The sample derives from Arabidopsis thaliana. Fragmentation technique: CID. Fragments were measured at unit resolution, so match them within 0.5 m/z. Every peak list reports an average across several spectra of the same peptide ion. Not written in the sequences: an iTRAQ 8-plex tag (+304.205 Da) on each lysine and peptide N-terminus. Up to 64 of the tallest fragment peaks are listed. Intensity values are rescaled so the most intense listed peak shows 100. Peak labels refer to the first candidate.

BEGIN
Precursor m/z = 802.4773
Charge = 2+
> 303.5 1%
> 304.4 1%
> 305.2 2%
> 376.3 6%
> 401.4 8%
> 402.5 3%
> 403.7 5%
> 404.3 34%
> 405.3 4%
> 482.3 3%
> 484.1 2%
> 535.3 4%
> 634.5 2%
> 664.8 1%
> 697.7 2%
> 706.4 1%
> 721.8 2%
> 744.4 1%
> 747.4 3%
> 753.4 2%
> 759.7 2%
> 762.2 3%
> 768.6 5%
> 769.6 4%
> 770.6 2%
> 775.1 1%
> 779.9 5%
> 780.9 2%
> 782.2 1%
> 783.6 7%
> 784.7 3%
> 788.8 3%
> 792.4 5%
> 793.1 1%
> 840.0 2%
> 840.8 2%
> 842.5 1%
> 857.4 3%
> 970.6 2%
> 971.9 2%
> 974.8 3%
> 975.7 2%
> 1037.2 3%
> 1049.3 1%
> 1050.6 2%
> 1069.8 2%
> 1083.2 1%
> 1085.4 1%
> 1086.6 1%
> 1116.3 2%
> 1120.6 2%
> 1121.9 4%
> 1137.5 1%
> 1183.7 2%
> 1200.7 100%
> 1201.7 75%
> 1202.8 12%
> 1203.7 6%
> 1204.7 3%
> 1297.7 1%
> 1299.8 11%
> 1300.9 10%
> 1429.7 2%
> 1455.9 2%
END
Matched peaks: 1200.7 = y11, 1201.7 = y11+i, 404.3 = b1, 376.3 = a1, 405.3 = b1+i, 535.3 = y5, 747.4 = y7, 974.8 = y9, 857.4 = b5, 975.7 = y9+i
What it could be: {"VPENIIVGFVGR": 0.99}
Elemental formula: C67[13C]7H122N19[15N]O19; Calculated mass: 1602.9400 Da; Source protein: Trigger factor-like protein TIG, Chloroplastic (TIG, Q8S9L5); Protein positions: 145-156; Taxon: Arabidopsis thaliana; Order not fixed by the main ion series: P2-E3, N4-I5, I6-V7, G8-R12